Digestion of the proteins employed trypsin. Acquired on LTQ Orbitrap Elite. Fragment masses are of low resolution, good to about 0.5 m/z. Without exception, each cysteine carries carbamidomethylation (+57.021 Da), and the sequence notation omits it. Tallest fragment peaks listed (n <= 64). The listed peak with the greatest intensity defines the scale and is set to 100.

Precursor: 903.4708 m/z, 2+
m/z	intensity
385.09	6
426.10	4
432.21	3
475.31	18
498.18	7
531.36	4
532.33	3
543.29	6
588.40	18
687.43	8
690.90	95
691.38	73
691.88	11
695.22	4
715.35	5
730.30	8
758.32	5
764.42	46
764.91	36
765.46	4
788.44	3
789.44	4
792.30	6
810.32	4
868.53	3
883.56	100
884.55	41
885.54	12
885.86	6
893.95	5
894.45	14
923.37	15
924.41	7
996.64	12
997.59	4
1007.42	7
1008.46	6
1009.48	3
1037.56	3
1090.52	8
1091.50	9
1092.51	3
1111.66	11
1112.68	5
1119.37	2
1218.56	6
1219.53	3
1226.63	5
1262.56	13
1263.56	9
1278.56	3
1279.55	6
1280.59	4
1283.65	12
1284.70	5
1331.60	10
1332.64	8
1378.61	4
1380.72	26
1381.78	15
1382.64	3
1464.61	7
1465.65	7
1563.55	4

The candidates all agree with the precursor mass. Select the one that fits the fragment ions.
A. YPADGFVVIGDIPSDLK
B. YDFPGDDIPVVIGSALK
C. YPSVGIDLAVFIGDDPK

B, YDFPGDDIPVVIGSALK. Counting the matched b and y ions gives 0 for A, 18 for B and 3 for C.

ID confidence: 0.99
Assignments:
| m/z | ion |
|---|---|
| 426.10 | b(3) |
| 475.31 | y(5) |
| 588.40 | y(6) |
| 687.43 | y(7) |
| 690.90 | y(14) 2+ |
| 695.22 | b(6) |
| 764.42 | y(15) 2+ |
| 792.30 | b(7)-H2O |
| 810.32 | b(7) |
| 883.56 | y(9) |
| 884.55 | y(9) 13C |
| 894.45 | precursor-H2O 2+ |
| 923.37 | b(8) |
| 924.41 | b(8) 13C |
| 996.64 | y(10) |
| 997.59 | y(10) 13C |
| 1091.50 | a(10) |
| 1111.66 | y(11) |
| 1112.68 | y(11) 13C |
| 1119.37 | b(10) |
| 1218.56 | b(11) |
| 1219.53 | b(11) 13C |
| 1226.63 | y(12) |
| 1283.65 | y(13) |
| 1284.70 | y(13) 13C |
| 1331.60 | b(12) |
| 1332.64 | b(12) 13C |
| 1380.72 | y(14) |
| 1381.78 | y(14) 13C |